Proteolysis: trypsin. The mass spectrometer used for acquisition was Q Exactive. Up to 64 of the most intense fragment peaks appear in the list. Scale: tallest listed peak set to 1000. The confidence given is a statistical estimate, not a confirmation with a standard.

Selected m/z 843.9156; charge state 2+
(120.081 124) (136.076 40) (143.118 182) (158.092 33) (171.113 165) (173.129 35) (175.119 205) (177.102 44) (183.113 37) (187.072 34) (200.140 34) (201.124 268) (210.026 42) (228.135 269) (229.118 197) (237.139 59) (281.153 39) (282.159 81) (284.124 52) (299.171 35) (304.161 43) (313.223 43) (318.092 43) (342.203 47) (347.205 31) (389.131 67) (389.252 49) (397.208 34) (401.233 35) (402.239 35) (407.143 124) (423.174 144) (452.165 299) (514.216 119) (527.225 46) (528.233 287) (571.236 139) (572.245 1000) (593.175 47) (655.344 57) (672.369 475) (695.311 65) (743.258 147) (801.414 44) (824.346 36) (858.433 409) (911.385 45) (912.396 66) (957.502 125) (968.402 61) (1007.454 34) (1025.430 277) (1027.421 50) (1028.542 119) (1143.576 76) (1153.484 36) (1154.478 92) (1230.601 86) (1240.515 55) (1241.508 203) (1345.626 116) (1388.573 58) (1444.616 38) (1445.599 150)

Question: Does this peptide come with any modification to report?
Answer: Nope.

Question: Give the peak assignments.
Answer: 672.369 -> y6 | 858.433 -> y8 | 228.135 -> internal AVG | 201.124 -> a2 | 175.119 -> y1 | 229.118 -> b2 | 957.502 -> y9 | 1028.542 -> y10 | 1345.626 -> y13 | 1230.601 -> y12 | 1143.576 -> y11 | 389.131 -> internal DSDA | 655.344 -> y6-NH3 | 284.124 -> internal GEP | 389.252 -> y3 | 342.203 -> b3 | 801.414 -> y7 | 318.092 -> internal DSD | 397.208 -> internal PGEL | 158.092 -> y1-NH3

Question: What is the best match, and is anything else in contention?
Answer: {"DLIDSDAVGEPGELTR": 0.99}

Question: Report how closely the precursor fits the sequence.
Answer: Expected m/z 843.9127; deviation +3.5 ppm.

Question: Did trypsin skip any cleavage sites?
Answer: No.

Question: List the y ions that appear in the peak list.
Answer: y1, y3, y6, y7, y8, y9, y10, y11, y12 and y13.